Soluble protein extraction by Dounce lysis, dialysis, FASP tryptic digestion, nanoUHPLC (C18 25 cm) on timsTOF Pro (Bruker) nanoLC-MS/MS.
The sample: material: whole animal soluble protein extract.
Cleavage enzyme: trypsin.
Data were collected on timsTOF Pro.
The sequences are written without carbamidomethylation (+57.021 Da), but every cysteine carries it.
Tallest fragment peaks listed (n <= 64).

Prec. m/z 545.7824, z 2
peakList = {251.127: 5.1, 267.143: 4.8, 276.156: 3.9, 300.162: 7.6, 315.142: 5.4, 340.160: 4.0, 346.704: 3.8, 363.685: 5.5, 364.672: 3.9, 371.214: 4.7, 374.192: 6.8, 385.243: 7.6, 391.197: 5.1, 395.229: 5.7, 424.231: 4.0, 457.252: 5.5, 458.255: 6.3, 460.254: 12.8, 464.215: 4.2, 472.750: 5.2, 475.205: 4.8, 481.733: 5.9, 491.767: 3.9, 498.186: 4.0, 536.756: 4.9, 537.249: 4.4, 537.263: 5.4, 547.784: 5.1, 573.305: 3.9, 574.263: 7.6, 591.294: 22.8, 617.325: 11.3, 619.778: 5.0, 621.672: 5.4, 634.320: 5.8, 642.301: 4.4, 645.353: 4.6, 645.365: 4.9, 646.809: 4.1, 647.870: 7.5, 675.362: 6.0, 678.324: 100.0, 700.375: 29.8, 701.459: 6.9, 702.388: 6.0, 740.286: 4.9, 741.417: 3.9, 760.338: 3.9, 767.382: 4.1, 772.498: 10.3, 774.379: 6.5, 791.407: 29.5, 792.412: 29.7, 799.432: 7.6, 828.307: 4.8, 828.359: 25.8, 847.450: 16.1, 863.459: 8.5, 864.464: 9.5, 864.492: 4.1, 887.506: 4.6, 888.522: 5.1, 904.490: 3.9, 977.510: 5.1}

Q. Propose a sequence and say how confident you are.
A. EGLLSMANAGK
Conf.: 0.99
Other possibilities: none

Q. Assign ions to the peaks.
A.
395.229  b4-H2O
460.254  y5
472.750  y10-NH3++
537.263  precursor-NH3++
574.263  y6-NH3
591.294  y6
678.324  y7
774.379  y8-NH3
791.407  y8
792.412  y8 M+1
904.490  y9

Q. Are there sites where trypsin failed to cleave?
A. No, none.